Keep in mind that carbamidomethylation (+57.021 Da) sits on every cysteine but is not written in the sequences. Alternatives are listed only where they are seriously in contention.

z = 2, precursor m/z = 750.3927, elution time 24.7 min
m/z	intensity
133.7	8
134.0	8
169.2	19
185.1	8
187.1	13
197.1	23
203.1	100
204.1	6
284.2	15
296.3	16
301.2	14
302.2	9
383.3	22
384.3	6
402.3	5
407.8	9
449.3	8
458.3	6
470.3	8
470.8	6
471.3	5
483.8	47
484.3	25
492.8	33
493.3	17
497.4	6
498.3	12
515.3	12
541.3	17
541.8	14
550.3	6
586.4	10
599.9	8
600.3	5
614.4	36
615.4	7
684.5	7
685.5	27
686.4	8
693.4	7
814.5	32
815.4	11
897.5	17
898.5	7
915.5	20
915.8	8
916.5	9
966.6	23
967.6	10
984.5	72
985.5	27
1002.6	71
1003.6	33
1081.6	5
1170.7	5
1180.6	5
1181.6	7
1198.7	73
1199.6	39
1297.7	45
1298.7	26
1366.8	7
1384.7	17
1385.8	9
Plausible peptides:
  HYTLVAETSPVVSP [0.99]
Modifications: none
Calculated mass: 1498.7668 Da
Precursor error: +2.7 ppm
Intensity explained: 66%
Backbone bonds with an ion: 12 of 13
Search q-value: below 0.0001
Protein: Uncharacterized protein (Nmar_0457, A9A167)
Residues: 74-87
Species: Nitrosopumilus maritimus
Peak identities: 203.1 (y2) | 1198.7 (b11) | 984.5 (b9-18) | 1002.6 (b9) | 1297.7 (b12) | 614.4 (b5) | 1003.6 (b9 isotope) | 814.5 (b7) | 685.5 (b6) | 985.5 (y10) | 1298.7 (b12 isotope) | 383.3 (y4-18) | 915.5 (b8) | 1384.7 (b13) | 897.5 (b8-18) | 284.2 (y3-18) | 301.2 (b2) | 515.3 (b4) | 498.3 (y5) | 815.4 (y8) | 586.4 (a5) | 302.2 (y3) | 407.8 (b7^2) | 1385.8 (b13 isotope) | 185.1 (y2-18) | 599.9 (b11^2) | 1366.8 (b13-18) | 615.4 (b5 isotope) | 497.4 (b4-18) | 550.3 (b10^2) | 458.3 (b8^2) | 1081.6 (b10-18) | 1170.7 (a11) | 1180.6 (b11-18) | 402.3 (b3)

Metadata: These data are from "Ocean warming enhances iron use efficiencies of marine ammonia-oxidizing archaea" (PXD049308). The sample was prepared from Nitrosopumilus maritimus SCM1. Experimental condition: strain: SCM1; material: whole cells; medium: trace metal clean medium with 1 mM ammonia. The digestion used trypsin. Instrument for these spectra: Orbitrap Fusion. Fragment tolerance: 0.5 m/z.